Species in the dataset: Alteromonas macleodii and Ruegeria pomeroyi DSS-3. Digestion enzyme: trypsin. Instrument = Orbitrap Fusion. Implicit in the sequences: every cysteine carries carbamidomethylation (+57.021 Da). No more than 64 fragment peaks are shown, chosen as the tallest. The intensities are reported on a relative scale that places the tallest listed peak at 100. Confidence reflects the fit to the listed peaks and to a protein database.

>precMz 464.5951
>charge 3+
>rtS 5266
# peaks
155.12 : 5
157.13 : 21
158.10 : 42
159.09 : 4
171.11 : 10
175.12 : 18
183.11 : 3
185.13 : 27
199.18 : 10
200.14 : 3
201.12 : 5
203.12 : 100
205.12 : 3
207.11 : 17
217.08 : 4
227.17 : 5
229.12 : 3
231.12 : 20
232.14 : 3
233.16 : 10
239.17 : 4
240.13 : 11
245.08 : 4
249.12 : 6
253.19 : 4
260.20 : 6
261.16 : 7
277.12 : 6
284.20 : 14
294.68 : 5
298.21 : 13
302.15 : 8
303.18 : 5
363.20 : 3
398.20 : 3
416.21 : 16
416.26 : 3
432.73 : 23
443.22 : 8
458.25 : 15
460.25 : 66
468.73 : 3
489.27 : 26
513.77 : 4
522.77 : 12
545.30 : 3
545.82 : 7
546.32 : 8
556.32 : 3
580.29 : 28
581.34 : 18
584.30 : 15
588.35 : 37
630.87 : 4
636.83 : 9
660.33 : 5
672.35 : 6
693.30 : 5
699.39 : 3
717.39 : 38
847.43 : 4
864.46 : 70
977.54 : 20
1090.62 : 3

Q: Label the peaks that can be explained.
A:
y1+ +R: 175.12
y3+ +ST: 363.20
y4+ +P: 460.25
y5+ +K: 588.35
y5++: 294.68
y6+ +E: 717.39
y7+ +F: 864.46
y7++: 432.73
y8+ +I: 977.54
y8++: 489.27
y9+ +L: 1090.62
y9++: 545.82
y11++ +VA: 630.87
b2+ +MV: 231.12
b3+ +A: 302.15
y4-NH3+: 443.22
y7-NH3+: 847.43
b8-NH3++: 458.25
a2+: 203.12
int AL-CO: 157.13
int VA: 171.11
int AL: 185.13
int LI-CO: 199.18
int LI: 227.17
int IF-CO: 233.16
int FE-CO: 249.12
int IF: 261.16
int FE: 277.12
int VAL: 284.20
int ALI: 298.21
y9++ isotope: 546.32

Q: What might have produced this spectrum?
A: MVALIFEKPSTR, very strong
Likely interfering peptide: KSEAPALDEVRDELAGR [z=4] - y2+ 232.14, y3+ 303.18, b4+ 416.21, y4+ 416.26, y5+ 545.30, b6+ 584.30, y6+ 660.33